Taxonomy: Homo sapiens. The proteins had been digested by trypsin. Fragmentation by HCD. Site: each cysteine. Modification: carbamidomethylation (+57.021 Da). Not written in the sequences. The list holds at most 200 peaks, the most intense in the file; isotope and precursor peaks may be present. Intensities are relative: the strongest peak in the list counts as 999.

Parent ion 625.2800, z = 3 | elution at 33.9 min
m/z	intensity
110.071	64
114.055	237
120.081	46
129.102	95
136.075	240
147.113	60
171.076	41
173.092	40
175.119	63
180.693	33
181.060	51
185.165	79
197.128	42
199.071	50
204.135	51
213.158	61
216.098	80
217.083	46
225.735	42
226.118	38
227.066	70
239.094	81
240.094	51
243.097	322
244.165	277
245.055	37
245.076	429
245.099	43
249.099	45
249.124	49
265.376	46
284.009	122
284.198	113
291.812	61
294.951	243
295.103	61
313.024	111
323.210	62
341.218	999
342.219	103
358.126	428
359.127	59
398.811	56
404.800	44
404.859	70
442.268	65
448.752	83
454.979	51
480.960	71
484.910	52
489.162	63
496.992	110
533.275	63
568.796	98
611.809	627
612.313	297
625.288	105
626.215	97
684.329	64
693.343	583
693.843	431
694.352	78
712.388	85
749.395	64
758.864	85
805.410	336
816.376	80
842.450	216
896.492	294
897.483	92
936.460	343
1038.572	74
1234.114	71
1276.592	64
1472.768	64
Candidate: [+42.0106]-AEDMYSAQSHQAATPPK, fairly high
Mods: acetylation on the N-terminus | Formula: C79H120N22O29S | Calculated monoisotopic mass: 1872.8312 Da | Mass error: -7.0 ppm | Source protein: G-protein coupled receptor family C group 5 member C (GPRC5C, Q9NQ84) | Location: 410-426 | Protein's organism: Homo sapiens | Measured neutral mass: 1872.818 Da | Residues the ladder does not order: S6-H10, Q11-A13
Ion assignments:
m/z 110.071: immonium H
m/z 114.055: b1
m/z 129.102: y1-H2O
m/z 136.075: immonium Y
m/z 147.113: y1
m/z 173.092: int. AT
m/z 216.098: int. QS
m/z 217.083: int. ED-CO
m/z 227.066: int. ED-H2O
m/z 243.097: b2
m/z 244.165: y2
m/z 245.076: int. ED
m/z 323.210: y3-H2O
m/z 341.218: y3
m/z 342.219: y3 13C
m/z 358.126: b3
m/z 359.127: b3 13C
m/z 442.268: y4
m/z 489.162: b4
m/z 611.809: y12²⁺
m/z 612.313: y12²⁺ 13C
m/z 625.288: prec³⁺
m/z 684.329: y13-H2O²⁺
m/z 693.343: y13²⁺
m/z 693.843: y13²⁺ 13C
m/z 712.388: y7
m/z 758.864: y14²⁺
m/z 816.376: y15²⁺